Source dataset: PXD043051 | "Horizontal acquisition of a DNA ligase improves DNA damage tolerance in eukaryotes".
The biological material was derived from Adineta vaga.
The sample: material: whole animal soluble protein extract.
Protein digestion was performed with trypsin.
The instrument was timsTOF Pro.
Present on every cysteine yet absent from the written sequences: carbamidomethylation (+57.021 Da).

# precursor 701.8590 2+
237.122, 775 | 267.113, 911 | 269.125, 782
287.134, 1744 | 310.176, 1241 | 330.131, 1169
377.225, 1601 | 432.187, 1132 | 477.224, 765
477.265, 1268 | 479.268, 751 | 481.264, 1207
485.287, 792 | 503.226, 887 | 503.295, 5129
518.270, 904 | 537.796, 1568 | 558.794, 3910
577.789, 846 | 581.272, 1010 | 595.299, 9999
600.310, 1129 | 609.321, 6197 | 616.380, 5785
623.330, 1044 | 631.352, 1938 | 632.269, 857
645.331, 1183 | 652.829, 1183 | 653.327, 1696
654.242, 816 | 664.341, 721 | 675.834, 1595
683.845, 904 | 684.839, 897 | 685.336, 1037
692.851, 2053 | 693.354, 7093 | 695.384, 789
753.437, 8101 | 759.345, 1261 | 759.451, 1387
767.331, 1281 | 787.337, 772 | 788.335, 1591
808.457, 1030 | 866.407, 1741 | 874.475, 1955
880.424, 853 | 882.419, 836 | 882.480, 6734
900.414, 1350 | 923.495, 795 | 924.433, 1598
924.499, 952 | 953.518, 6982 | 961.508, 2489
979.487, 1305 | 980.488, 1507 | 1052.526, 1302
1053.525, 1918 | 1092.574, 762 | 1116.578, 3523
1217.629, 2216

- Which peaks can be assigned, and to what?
  269.125 -> b3-H2O; 287.134 -> b3; 377.225 -> y6 2+; 432.187 -> b4-H2O; 477.265 -> y8 2+; 485.287 -> y4-H2O; 503.226 -> b5-H2O; 503.295 -> y4; 558.794 -> y9 2+; 600.310 -> y10-H2O 2+; 609.321 -> y10 2+; 616.380 -> y5; 632.269 -> b6-H2O; 664.341 -> y11-H2O 2+; 692.851 -> prec-H2O 2+; 753.437 -> y6; 759.345 -> a7; 787.337 -> b7; 882.419 -> b8-H2O; 882.480 -> y7; 900.414 -> b8; 953.518 -> y8; 1116.578 -> y9; 1217.629 -> y10

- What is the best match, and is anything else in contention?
  GQTYAEHLQLSR, probability 0.99

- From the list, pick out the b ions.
  b3, b7 and b8.

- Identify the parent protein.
  Archaemetzincin-2 (EDS130_LOCUS14095, A0A814RBR9, Adineta ricciae), residues 68 to 79; number of other genes with the same peptide: 1.

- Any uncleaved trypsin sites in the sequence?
  It has none.